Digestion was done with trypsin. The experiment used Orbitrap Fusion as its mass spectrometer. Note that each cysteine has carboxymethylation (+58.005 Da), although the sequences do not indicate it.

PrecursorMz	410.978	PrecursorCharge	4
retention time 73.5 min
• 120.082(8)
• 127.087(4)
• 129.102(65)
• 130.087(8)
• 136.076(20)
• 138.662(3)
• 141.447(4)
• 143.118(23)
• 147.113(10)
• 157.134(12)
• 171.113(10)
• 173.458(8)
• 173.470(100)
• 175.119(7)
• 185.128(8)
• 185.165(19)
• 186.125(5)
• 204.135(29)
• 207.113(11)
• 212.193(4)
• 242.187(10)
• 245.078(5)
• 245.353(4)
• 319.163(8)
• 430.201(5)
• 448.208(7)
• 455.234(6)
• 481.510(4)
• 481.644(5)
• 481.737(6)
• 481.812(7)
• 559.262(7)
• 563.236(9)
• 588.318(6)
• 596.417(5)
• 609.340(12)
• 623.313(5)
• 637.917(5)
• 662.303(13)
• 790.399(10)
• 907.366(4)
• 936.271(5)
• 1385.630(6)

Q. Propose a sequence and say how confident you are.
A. {"LAVLKYYKVDEN[+0.9840]GK": 0.99}

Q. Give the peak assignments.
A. 129.10 = y1-H2O; 130.09 = y1-NH3; 136.08 = imm. Y; 147.11 = y1; 157.13 = a2; 185.13 = b2; 186.13 = y2-H2O; 204.14 = y2; 319.16 = y3; 430.20 = y4-H2O; 448.21 = y4; 455.23 = internal-KYY; 563.24 = y5; 662.30 = y6; 790.40 = y7

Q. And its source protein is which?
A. Ubiquitin-ribosomal protein eS31 fusion protein (RPS27A, P62979), residues 100 to 113.